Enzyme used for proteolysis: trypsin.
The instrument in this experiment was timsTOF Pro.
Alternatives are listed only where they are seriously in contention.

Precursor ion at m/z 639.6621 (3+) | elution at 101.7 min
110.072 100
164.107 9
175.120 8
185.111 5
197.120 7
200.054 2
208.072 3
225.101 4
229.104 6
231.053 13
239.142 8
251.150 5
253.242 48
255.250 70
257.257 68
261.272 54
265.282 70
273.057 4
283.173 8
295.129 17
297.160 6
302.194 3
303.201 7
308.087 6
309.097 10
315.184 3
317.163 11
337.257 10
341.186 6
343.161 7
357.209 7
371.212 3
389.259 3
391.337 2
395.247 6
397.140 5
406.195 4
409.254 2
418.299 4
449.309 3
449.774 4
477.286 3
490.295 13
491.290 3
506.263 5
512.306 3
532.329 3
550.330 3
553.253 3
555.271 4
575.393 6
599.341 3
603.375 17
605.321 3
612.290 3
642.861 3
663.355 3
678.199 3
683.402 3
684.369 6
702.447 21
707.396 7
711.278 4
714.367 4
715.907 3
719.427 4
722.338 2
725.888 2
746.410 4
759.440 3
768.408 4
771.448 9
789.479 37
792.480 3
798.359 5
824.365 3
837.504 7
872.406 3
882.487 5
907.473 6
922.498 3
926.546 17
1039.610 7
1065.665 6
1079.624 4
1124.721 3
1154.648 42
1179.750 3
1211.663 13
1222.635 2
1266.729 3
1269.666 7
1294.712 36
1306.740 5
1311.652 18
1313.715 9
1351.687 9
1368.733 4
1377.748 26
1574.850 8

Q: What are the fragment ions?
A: y2 = 308.087, b2 = 490.295, b3 = 603.375, b4 = 702.447, b5 = 789.479, b6 = 926.546, b7 = 1039.610, b8 = 1154.648, b9 = 1211.663, b11^2+ = 707.396, b10-18 = 1294.712, a3 = 575.393, Imm-H = 110.072

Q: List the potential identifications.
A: (tmtpro)-NALVSHLDGTTPVC(cam)E
Posterior probability: 99%

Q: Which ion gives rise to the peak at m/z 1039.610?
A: At m/z 1039.610 the ion is b7, which denotes the first 7 residues (NALVSHL), charge 1+.

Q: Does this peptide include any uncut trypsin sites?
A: No missed cleavages.